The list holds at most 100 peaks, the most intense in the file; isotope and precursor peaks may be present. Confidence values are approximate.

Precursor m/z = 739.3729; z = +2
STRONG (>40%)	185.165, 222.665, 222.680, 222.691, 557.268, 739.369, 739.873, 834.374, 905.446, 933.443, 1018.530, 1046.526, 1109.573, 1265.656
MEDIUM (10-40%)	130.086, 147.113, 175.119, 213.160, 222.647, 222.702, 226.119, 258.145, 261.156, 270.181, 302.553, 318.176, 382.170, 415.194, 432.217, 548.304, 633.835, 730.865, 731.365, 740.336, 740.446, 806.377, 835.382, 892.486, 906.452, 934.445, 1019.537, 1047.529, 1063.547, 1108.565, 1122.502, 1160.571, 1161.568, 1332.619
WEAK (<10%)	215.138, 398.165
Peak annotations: 130.086 = y1-NH3 | 147.113 = y1 | 261.156 = y2 | 318.176 = y3 | 415.194 = y4-NH3 | 432.217 = y4 | 557.268 = b5 | 730.865 = precursor-NH3^2 | 731.365 = precursor-NH3^2 isotope | 739.369 = precursor^2 | 739.873 = precursor^2 isotope | 806.377 = a8 | 834.374 = b8 | 835.382 = b8 isotope | 905.446 = a9 | 906.452 = a9 isotope | 933.443 = b9 | 934.445 = b9 isotope | 1018.530 = a10 | 1019.537 = a10 isotope | 1046.526 = b10 | 1047.529 = b10 isotope | 1160.571 = b11 | 1161.568 = b11 isotope
Ranking:
1) ADRVDGGYVLNGNK	99%
Mods: none
Formula: C62H100N20O22
Calculated monoisotopic mass: 1476.7321 Da
Mass error: -0.6 ppm
Share of listed intensity explained: 52%
Neutral mass: 1476.731 Da
Stretches of unproven order: A1-D5, G6-Y8

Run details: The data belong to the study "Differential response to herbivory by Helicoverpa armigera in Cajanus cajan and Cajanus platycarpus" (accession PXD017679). The sample was obtained from Cajanus cajan. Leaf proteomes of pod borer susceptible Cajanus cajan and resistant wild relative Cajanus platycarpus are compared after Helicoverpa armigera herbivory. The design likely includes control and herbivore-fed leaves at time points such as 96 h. The sample: material: leaf. Proteolysis: trypsin. For these measurements the instrument was Q Exactive HF.